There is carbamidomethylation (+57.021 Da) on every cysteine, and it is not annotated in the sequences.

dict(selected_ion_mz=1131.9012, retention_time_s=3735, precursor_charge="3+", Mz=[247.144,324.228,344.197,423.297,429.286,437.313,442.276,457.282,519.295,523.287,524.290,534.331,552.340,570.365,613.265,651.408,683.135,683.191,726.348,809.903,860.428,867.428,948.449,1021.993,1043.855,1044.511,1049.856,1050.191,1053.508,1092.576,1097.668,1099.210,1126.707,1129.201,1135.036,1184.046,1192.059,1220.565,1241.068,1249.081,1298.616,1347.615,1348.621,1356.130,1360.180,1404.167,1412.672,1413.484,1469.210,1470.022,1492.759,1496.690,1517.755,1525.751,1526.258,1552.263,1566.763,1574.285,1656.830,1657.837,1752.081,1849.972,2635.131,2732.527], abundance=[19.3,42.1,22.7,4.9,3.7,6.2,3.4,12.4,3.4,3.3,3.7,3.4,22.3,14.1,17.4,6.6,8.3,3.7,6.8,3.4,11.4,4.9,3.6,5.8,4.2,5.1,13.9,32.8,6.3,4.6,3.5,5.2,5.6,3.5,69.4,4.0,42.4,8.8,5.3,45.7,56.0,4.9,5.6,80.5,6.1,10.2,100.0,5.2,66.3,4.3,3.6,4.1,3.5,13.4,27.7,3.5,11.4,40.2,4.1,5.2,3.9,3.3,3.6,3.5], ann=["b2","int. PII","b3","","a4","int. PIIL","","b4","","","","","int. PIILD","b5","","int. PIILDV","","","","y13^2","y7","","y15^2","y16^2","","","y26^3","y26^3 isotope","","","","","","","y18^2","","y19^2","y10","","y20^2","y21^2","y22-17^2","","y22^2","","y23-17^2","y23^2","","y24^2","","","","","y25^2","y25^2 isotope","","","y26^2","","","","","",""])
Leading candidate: VFPIILDVNNPEFYNRLETCVSNNEQLR 99%
Mods: only the fixed ones
Formula: C150H233N41O47S
Error: -0.2 ppm
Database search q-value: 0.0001
Source protein: Magnesium-protoporphyrin IX monomethyl ester [oxidative] cyclase 1 (acsF1, P72584)

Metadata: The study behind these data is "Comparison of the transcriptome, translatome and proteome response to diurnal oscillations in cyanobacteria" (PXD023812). Species sampled: Synechocystis sp. PCC 6803 substr. GT-I. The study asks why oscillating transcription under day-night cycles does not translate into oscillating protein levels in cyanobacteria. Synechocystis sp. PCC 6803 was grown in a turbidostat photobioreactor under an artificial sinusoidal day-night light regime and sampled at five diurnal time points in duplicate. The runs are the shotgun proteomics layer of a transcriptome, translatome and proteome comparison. Experimental condition: strain: PCC 6803 substrain GT-I; material: cells; medium: BG-11; setting: turbidostat photobioreactor, artificial day-night light regime, 7% CO2. Digestion protease: trypsin. MS instrument: Q Exactive HF | fragmentation: HCD.